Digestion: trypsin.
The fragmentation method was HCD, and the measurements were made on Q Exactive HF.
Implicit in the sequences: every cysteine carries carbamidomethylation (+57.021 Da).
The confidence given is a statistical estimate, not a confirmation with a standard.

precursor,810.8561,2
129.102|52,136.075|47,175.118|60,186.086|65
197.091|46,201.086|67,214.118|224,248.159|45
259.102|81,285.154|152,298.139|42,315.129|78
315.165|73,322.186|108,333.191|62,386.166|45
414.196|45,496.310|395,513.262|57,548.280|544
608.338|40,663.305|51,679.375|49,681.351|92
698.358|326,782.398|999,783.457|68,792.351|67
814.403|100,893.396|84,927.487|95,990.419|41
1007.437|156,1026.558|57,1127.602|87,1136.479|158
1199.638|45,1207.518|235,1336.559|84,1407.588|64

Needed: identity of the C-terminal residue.
R, that is, arginine.

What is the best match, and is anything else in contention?
1. VNAEAENTEDPEFR (99%)

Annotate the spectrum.
175.118 = y1+ | 186.086 = internal-NA | 197.091 = b2-NH3+ | 201.086 = internal-AE | 214.118 = b2+ | 285.154 = b3+ | 315.129 = internal-NAE | 322.186 = y2+ | 386.166 = internal-NAEA | 414.196 = b4+ | 548.280 = y4+ | 663.305 = y5+ | 792.351 = y6+ | 893.396 = y7+ | 990.419 = y8-NH3+ | 1007.437 = y8+ | 1136.479 = y9+ | 1207.518 = y10+ | 1336.559 = y11+ | 1407.588 = y12+

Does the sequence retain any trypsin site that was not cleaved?
None present.

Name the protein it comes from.
Vinculin (LOC116293823, A0A6P8HPZ5, Actinia tenebrosa), residues 657 to 670.